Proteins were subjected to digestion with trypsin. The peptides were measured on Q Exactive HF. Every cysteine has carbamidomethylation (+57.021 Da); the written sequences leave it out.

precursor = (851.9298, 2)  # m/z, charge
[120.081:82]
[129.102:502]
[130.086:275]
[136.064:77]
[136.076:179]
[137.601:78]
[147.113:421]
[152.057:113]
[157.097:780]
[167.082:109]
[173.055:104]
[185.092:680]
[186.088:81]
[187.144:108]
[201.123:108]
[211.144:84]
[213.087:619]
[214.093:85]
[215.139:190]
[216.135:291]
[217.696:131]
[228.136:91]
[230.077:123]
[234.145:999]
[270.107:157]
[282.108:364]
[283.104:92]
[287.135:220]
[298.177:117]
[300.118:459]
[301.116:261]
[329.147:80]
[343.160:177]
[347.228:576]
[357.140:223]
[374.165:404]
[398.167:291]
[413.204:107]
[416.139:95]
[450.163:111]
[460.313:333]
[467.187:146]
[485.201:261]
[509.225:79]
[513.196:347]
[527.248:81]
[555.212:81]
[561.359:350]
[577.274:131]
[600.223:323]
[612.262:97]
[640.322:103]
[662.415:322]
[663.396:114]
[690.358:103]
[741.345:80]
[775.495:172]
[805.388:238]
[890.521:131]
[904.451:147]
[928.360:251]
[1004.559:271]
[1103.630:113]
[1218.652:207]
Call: SPN[+0.9840]GQDVNDLTTLLSK, probability 99%
PTMs: deamidation on N3
Matched intensity: 78%
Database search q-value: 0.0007
Taxon: Planoprotostelium fungivorum
Residues the ladder does not order: S1-P2
Fragment ions:
129.102 → y1-H2O
130.086 → y1-NH3
147.113 → y1
157.097 → a2
167.082 → b2-H2O
173.055 → int(N[+0.9840]G)
185.092 → b2
186.088 → int(GQ)
187.144 → int(LT-CO)
201.123 → int(LS)
213.087 → int(PN[+0.9840])
215.139 → int(LT)
216.135 → y2-H2O
230.077 → int(ND)
234.145 → y2
270.107 → int(PN[+0.9840]G)
282.108 → b3-H2O
300.118 → b3
301.116 → int(N[+0.9840]GQ)
329.147 → a4
343.160 → int(QDV)
347.228 → y3
357.140 → b4
398.167 → int(PN[+0.9840]GQ)
416.139 → int(N[+0.9840]GQD)
460.313 → y4
467.187 → b5-H2O
485.201 → b5
513.196 → int(PN[+0.9840]GQD)
561.359 → y5
600.223 → b6
612.262 → int(PN[+0.9840]GQDV)
662.415 → y6
775.495 → y7
890.521 → y8
928.360 → b9
1004.559 → y9
1103.630 → y10
1218.652 → y11